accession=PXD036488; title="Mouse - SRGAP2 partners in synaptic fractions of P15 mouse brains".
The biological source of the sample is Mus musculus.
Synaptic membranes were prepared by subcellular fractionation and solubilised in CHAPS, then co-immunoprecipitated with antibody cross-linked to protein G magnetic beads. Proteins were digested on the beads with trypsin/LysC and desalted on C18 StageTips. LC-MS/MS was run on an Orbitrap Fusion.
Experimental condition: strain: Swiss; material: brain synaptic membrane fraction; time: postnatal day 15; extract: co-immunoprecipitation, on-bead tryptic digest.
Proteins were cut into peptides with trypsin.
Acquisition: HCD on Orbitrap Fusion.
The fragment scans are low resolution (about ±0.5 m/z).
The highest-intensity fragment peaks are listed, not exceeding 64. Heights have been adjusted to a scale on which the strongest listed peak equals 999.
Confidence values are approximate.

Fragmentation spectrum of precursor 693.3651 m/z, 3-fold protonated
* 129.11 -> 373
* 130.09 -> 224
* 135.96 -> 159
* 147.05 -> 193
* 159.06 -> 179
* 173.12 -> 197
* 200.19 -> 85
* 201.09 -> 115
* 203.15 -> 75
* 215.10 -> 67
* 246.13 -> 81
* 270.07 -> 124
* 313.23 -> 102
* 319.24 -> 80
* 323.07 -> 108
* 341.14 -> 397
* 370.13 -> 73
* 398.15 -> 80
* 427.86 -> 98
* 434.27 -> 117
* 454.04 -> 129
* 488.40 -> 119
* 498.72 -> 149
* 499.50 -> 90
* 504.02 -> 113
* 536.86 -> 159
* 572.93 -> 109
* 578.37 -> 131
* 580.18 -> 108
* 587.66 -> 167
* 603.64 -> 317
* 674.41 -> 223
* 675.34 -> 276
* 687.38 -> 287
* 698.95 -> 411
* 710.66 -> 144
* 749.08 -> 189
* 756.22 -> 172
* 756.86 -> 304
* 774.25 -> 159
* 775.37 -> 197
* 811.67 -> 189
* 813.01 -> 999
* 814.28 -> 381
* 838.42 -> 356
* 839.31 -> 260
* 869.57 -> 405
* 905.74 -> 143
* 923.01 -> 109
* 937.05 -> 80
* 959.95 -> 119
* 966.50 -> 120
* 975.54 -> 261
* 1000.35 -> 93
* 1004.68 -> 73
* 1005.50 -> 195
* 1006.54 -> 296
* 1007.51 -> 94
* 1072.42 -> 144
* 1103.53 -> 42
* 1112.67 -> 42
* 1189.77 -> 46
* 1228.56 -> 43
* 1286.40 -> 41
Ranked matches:
  (-17.03)-QASALIDRPAPHFERTASK: almost certain, 99%
Calculated mass: 2077.0705 Da
Error: +1.4 ppm
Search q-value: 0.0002
Protein: Protein 4.1 (Epb41, P48193)
Residues: 520-538
Measured neutral mass: 2077.073 Da
Residues whose order the peaks leave open: Q1-S3, R8-A10, H12-A17
Fragment assignments:
129.11 → y1-18
147.05 → y1
270.07 → b3
323.07 → b4-18
341.14 → b4
488.40 → y8^2
504.02 → b10^2
536.86 → y9^2
580.18 → y15^3
603.64 → y16^3
687.38 → precursor-18^3
698.95 → y12^2
756.86 → y13^2
813.01 → y14^2
838.42 → y7 or b8
869.57 → y15^2
923.01 → b17^2
966.50 → b18^2
975.54 → y8
1006.54 → b10
1007.51 → b10 13C
1072.42 → y9
1103.53 → b11